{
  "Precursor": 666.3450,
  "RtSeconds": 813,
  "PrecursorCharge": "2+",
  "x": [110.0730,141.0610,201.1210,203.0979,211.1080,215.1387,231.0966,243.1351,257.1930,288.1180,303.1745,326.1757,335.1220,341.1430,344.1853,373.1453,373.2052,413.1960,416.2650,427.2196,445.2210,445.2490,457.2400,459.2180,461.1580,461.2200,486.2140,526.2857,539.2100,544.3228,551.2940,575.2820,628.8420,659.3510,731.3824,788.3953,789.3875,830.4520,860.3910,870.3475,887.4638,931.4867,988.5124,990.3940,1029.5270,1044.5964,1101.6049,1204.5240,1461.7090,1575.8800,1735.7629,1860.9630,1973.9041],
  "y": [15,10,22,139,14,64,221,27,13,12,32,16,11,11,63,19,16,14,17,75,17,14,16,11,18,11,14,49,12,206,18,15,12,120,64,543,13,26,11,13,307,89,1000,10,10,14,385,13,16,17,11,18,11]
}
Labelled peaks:
mz,ion
303.17,y(3)
416.27,y(4)
544.32,y(5)
659.35,y(6)
887.46,y(8)
988.51,y(9)
1101.60,y(10)
551.29,y(10)^2+
231.10,b(2)
344.19,b(3)
445.22,b(4)
788.40,b(7)
1029.53,b(9)
628.84,b(11)^2+
326.18,b(3)-18
427.22,b(4)-18
526.29,b(5)-18
203.10,a(2)
201.12,internal TV
215.14,internal IT
243.14,internal EI
789.39,b(7) 13C
Proposed peptide: TEITVEDQLARG (very strong)
PTMs: none
Formula: C55H94N16O22
Monoisotopic mass: 1330.6729 Da
Precursor mass error: +1.9 ppm
Bond coverage: 8 of 11
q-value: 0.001
Protein: Non-selective voltage-gated ion channel VDAC1 (VDAC1, P21796)
Residues: 83-94
Species: Homo sapiens
Residues whose order the peaks leave open: T1-E2, V5-E6, A10-R11

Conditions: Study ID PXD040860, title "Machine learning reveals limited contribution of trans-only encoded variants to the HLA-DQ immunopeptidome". Biological source: Homo sapiens. Sample conditions: run type: fraction series; strain: IHW09060; material: HLA-homozygous B lymphoblastoid cells; medium: RPMI with 15% fetal bovine serum and sodium pyruvate; extract: HLA-DQ-bound peptides (SPVL3 antibody affinity eluate); fraction: RP-HPLC fraction 19. Protease treatment was omitted before the peptides were measured. Mass spectrometer: TripleTOF 5600.